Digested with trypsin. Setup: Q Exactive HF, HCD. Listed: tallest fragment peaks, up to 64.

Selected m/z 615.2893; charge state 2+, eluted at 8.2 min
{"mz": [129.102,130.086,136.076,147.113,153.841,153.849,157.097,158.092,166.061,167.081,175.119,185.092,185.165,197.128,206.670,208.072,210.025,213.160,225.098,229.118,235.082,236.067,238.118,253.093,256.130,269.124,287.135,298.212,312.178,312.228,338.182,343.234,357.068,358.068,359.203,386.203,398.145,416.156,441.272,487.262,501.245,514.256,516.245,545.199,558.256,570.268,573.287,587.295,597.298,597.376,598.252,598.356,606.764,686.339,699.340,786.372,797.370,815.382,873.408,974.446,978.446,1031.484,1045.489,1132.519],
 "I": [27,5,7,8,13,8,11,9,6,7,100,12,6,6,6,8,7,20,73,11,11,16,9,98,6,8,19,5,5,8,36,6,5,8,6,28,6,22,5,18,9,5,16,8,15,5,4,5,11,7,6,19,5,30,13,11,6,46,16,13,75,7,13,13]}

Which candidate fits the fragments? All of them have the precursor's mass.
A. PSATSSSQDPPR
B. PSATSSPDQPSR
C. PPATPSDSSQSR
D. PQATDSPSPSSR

B, PSATSSPDQPSR. For the b and y ions, the match counts are 9 for A, 11 for B, 2 for C and 2 for D.

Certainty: 0.99
Fragment matches:
a2	157.097
y1-NH3	158.092
b2-H2O	167.081
y1	175.119
b2	185.092
b3-H2O	238.118
b3	256.130
y3	359.203
y4	487.262
y11-NH3(2+)	558.256
y6	699.340
y7	786.372
y8	873.408
y9	974.446
y10	1045.489
y11	1132.519